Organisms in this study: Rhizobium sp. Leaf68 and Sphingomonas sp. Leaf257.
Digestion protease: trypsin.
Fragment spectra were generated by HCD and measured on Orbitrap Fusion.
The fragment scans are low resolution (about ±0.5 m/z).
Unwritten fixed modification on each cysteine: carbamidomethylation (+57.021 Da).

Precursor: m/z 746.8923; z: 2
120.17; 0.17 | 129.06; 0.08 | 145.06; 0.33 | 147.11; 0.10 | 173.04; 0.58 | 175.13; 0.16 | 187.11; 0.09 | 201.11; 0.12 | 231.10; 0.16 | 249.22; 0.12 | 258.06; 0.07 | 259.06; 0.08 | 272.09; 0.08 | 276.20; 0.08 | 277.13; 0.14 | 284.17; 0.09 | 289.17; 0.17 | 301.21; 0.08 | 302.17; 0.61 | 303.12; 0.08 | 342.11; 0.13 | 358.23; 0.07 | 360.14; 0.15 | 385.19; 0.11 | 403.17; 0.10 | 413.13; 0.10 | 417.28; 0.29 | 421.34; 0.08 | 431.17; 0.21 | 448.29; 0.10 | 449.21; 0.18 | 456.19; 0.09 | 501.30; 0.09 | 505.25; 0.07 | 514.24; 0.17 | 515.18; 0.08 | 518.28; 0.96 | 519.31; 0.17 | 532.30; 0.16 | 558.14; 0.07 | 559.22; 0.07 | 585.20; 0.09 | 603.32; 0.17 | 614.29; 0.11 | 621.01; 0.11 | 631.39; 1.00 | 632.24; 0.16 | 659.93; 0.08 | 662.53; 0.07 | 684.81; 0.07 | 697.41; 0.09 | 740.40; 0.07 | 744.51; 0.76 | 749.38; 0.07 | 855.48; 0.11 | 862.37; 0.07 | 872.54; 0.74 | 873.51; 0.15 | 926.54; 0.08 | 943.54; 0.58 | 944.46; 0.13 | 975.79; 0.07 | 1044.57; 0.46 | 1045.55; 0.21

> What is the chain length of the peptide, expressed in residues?
13 residues long.

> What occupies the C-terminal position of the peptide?
The residue is arginine (R).

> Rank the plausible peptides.
TAEFTAQIITQNR (99%)

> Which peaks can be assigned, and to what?
120.17: imm F
145.06: a2
173.04: b2
175.13: y1
284.17: b3-H2O
289.17: y2
302.17: b3
417.28: y3
431.17: b4-H2O
449.21: b4
501.30: y4-NH3
518.28: y4
519.31: y4 iso1
532.30: b5-H2O
603.32: b6-H2O
631.39: y5
632.24: y5 iso1
744.51: y6
749.38: b7
855.48: y7-NH3
862.37: b8
872.54: y7
873.51: y7 iso1
926.54: y8-NH3
943.54: y8
944.46: y8 iso1
1044.57: y9
1045.55: y9 iso1

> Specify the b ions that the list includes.
b2, b3, b4, b7 and b8.

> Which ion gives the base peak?
m/z 631.39 is y5: the last 5 residues (ITQNR), charge 1+.

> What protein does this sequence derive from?
Efflux pump membrane transporter (HKX05_05585, A0A7Y7UR41, Sphingomonas sanguinis), residues 227 to 239; the same sequence is also encoded elsewhere (other genes: 4).